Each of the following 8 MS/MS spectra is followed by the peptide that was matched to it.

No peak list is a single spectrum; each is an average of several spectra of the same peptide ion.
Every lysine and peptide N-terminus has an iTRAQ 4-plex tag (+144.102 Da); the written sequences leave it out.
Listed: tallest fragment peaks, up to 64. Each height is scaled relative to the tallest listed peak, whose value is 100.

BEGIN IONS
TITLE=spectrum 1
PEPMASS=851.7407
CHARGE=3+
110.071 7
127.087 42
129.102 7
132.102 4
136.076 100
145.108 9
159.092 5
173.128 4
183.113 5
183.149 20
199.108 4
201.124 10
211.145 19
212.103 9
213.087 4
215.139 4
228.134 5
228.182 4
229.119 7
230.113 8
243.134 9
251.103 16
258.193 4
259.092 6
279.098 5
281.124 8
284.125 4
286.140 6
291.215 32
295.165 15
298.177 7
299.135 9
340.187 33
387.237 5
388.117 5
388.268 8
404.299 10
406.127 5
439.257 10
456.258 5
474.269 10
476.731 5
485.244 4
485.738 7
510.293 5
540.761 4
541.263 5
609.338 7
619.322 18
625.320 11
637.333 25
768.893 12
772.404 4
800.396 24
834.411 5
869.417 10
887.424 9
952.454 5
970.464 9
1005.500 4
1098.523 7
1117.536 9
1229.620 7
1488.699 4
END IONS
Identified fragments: 132.102 y1 +L, 295.165 y2 +Y, 258.193 b1 +I, 387.237 b2 +E, 474.269 b3 +S, 637.333 b4 +Y, 800.396 b5 +Y, 887.424 b6 +S, 1229.620 b9 +TQI, 456.258 b3-H2O, 619.322 b4-H2O, 869.417 b6-H2O, 970.464 b7-H2O, 1098.523 b8-H2O, 609.338 a4, 772.404 a5, 286.140 int. VAD, 340.187 int. PLE, 388.117 int. EEM[+15.9949]-H2O, 406.127 int. EEM[+15.9949], 439.257 int. PLEV, 510.293 int. PLEVA, 625.320 int. PLEVAD, 136.076 imm Y, 145.108 whole tag
Sequence: IESYYSTQIEEM[+15.9949]PLEVADYL
Confidence: probable

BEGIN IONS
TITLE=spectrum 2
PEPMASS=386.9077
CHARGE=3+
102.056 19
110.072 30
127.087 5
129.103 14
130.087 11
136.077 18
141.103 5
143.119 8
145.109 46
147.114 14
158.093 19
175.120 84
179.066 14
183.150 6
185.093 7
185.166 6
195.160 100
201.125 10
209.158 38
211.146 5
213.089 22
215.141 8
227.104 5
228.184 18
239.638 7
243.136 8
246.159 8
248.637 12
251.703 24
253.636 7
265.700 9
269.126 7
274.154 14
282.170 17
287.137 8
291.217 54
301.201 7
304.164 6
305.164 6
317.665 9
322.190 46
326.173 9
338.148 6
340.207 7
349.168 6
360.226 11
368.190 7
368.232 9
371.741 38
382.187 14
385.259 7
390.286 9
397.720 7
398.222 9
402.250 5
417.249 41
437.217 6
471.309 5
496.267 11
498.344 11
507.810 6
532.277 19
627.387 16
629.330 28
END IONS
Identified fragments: 175.120 y1 +R, 304.164 y2 +E, 417.249 y3 +L, 532.277 y4 +D, 629.330 y5 +P, 209.158 b1(2+) +K, 265.700 b2(2+) +L, 371.741 b4(2+) +PD, 158.093 y1-NH3, 287.137 y2-NH3, 326.173 int. LPD, 102.056 imm E, 145.109 whole tag
Sequence: KLPDLER
Confidence: secure

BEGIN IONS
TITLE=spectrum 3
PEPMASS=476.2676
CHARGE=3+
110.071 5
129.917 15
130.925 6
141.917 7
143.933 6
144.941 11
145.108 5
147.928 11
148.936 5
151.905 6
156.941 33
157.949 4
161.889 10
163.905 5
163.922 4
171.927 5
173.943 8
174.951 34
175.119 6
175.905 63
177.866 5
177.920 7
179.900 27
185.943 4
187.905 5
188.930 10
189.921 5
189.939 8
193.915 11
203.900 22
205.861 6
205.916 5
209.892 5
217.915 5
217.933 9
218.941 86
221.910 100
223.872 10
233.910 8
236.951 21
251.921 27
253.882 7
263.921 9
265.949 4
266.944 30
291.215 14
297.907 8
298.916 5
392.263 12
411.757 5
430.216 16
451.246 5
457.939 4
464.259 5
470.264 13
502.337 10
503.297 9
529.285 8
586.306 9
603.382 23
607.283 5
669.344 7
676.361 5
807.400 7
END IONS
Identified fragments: 175.119 y1 +R, 502.337 y4 +TLL, 603.382 y5 +T, 430.216 b3 +GNN, 529.285 b4 +V, 586.306 b5 +G, 669.344 b6-H2O, 470.264 parent-H2O(3+), 110.071 imm H, 145.108 whole tag
Sequence: GNNVGTHTTLLR
Confidence: probable

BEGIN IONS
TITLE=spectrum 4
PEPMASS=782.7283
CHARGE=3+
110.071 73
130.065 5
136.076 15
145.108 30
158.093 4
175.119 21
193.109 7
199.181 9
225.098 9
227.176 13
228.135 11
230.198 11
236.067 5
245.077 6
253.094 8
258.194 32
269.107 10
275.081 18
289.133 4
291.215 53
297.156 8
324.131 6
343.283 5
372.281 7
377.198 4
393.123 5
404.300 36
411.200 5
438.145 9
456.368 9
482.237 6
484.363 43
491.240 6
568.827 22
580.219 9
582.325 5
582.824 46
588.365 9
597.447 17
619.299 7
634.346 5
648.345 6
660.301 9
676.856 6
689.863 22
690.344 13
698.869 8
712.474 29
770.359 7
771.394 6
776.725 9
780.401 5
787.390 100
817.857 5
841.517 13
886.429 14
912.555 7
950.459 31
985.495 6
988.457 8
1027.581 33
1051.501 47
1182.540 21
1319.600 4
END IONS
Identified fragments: 175.119 y1 +R, 377.198 y3 +AM, 491.240 y4 +N, 619.299 y5 +Q, 690.344 y6 +A, 787.390 y7 +P, 950.459 y8 +Y, 1051.501 y9 +T, 1182.540 y10 +M, 1319.600 y11 +H, 660.301 y11(2+), 817.857 y14(2+) +EAD, 988.457 y17(2+) +ILD, 258.194 b1 +L, 484.363 b3 +II, 597.447 b4 +L, 712.474 b5 +D, 841.517 b6 +E, 912.555 b7 +A, 1027.581 b8 +D, 582.824 b9(2+) +H, 648.345 b10(2+) +M, 698.869 b11(2+) +T, 780.401 b12(2+) +Y, 985.495 b16(2+), 158.093 y1-NH3, 289.133 y2-NH3, 770.359 y7-NH3, 689.863 b11-H2O(2+), 771.394 b12-H2O(2+), 230.198 a1, 343.283 a2, 456.368 a3, 776.725 parent-H2O(3+), 199.181 int. II-CO, 225.098 int. DH-CO, 227.176 int. II, 245.077 int. DE, 253.094 int. DH, 269.107 int. HM, 297.156 int. PAQ, 324.131 int. ADH, 411.200 int. PAQN, 482.237 int. PAQNA, 110.071 imm H, 136.076 imm Y, 145.108 whole tag
Sequence: LIILDEADHMTYPAQNAMR
Confidence: secure

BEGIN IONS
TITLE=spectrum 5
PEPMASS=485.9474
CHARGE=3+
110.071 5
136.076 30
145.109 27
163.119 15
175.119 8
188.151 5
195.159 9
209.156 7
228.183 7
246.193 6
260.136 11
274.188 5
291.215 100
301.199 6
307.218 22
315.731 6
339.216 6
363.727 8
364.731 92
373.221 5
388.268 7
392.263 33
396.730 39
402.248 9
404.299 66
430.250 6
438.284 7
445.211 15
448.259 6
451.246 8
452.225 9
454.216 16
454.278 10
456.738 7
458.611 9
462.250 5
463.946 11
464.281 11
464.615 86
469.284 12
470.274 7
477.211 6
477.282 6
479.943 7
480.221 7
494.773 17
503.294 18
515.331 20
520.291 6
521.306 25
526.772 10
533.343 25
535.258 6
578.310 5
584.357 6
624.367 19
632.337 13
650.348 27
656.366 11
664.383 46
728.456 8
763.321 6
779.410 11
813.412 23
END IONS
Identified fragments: 291.215 y1 +K, 404.299 y2 +L, 533.343 y3 +E, 664.383 y4 +M, 779.410 y5 +D, 209.156 b1(2+) +K, 339.216 b3(2+) +LM[+15.9949], 396.730 b4(2+) +D, 462.250 b5(2+) +M, 526.772 b6(2+) +E, 274.188 y1-NH3, 515.331 y3-H2O, 728.456 b4-CH4SO, 464.615 parent-CH4SO(3+), 479.943 parent-H2O(3+), 145.109 whole tag
Sequence: KLM[+15.9949]DMELK
Confidence: secure

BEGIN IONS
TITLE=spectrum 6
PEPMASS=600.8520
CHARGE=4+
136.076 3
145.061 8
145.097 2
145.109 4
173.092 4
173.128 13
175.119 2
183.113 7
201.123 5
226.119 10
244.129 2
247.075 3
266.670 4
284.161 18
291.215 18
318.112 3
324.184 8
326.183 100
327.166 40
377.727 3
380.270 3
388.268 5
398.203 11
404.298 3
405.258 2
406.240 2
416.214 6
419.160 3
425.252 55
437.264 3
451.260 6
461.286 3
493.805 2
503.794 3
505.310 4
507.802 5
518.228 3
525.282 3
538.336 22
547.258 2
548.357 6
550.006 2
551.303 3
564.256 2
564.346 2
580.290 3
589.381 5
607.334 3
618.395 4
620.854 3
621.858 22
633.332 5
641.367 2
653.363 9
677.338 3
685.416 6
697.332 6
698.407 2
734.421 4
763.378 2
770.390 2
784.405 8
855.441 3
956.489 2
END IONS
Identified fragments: 291.215 y1 +K, 406.240 y2 +D, 505.310 y3 +V, 618.395 y4 +L, 641.367 y10(2+), 266.670 b2(2+) +KD, 324.184 b3(2+) +D, 503.794 b6(2+) +LFV, 145.109 whole tag
Sequence: KDDLFVLPHTNTLLVDK
Confidence: probable

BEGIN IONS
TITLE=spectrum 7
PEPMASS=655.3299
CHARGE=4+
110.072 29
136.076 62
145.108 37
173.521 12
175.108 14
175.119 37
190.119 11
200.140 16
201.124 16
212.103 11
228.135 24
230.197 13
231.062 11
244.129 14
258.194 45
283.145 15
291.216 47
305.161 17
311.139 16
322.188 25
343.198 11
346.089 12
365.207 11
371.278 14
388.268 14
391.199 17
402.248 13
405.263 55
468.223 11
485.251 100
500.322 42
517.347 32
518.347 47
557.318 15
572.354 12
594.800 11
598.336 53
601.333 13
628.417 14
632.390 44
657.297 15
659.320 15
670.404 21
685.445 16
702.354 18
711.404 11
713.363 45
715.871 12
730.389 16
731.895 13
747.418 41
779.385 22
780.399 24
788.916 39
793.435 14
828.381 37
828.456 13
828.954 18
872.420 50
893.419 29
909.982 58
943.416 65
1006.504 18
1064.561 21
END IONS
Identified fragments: 175.119 y1 +R, 322.188 y2 +F, 485.251 y3 +Y, 598.336 y4 +I, 713.363 y5 +D, 943.416 y7 +DD, 779.385 y11(2+), 872.420 y13(2+) +GE, 258.194 b1 +L, 405.263 b2 +F, 518.347 b3 +L, 632.390 b4 +N, 747.418 b5 +D, 731.895 b10(2+), 788.916 b11(2+) +N, 305.161 y2-NH3, 468.223 y3-NH3, 730.389 b5-NH3, 780.399 b11-NH3(2+), 230.197 a1, 200.140 int. LN-CO, 228.135 int. LN, 231.062 int. DD, 283.145 int. YF-CO, 311.139 int. YF, 346.089 int. DDD, 402.248 int. EK, 136.076 imm Y, 145.108 whole tag
Sequence: LFLNDQGEKENVDDDIYFR
Confidence: secure

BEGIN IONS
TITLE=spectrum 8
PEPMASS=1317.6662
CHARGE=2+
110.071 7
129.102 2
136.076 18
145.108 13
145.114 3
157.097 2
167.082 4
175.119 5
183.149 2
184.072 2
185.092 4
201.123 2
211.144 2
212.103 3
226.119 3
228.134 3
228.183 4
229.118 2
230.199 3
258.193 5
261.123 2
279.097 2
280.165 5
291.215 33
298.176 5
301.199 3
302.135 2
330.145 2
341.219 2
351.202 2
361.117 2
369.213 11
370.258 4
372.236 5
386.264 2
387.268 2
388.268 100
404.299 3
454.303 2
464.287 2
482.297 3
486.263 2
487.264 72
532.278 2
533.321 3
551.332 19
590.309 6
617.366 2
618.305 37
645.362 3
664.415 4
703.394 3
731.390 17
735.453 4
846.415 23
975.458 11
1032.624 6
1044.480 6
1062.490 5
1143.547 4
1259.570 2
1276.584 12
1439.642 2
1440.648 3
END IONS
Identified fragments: 291.215 y1 +K, 388.268 y2 +P, 551.332 y3 +Y, 664.415 y4 +L, 735.453 y5 +A, 1032.624 y8 +PSL, 258.193 b1 +L, 372.236 b2 +N, 487.264 b3 +D, 618.305 b4 +M, 731.390 b5 +I, 846.415 b6 +D, 975.458 b7 +E, 1062.490 b8 +S, 1276.584 b10 +VD, 1439.642 b11 +Y, 370.258 y2-H2O, 533.321 y3-H2O, 1044.480 b8-H2O, 1143.547 b9-H2O, 1259.570 b10-NH3, 230.199 a1, 590.309 a4, 703.394 a5, 157.097 int. PS-CO, 167.082 int. PS-H2O, 185.092 int. PS, 201.123 int. SL, 229.118 int. ID, 261.123 int. YP, 279.097 int. DY, 280.165 int. PSL-H2O, 298.176 int. PSL, 302.135 int. SVD, 361.117 int. NDM, 369.213 int. PSLA, 482.297 int. PSLAL, 645.362 int. PSLALY, 136.076 imm Y, 145.108 whole tag, 1440.648 b11+i
Sequence: LNDMIDESVDYYPSLALYPK
Confidence: secure

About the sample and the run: This sample is of Plasmodium falciparum origin. Fragmentation by HCD.